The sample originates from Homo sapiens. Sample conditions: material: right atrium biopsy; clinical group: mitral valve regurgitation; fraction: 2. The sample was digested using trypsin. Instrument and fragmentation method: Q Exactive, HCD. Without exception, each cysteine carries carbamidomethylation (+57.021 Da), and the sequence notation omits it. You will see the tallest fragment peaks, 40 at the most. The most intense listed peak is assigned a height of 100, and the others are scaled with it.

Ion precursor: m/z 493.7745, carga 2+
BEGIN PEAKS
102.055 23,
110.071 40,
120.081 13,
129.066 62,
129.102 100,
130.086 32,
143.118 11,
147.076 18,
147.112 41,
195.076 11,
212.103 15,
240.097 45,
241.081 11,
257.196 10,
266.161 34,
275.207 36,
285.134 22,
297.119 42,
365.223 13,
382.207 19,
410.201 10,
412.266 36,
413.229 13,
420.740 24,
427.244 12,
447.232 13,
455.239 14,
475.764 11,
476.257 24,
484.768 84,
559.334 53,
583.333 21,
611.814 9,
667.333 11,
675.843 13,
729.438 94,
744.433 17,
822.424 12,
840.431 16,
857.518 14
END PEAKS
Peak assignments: 129.10 y1-H2O, 729.44 y6, 484.77 prec-H2O 2+, 559.33 y4, 240.10 b2-H2O, 297.12 b3-H2O, 147.11 y1, 110.07 imm. H, 412.27 y3, 275.21 y2, 266.16 internal HK, 130.09 y1-NH3, 420.74 y7-NH3 2+, 102.06 a1, 285.13 internal FH, 840.43 b7, 455.24 internal GLFH, 365.22 y6 2+, 413.23 internal FHK, 120.08 imm. F, 822.42 b7-H2O, 241.08 b2-NH3, 257.20 y2-H2O, 410.20 b4-H2O
Ranking:
1) EQGLFHKK: 99%
Mods: none
Monoisotopic mass: 985.5345 Da
Intensity explained: 74%
Bonds covered: 5 of 7
Organism: Homo sapiens
Order not shown by the fragments: E1-Q2, G3-L4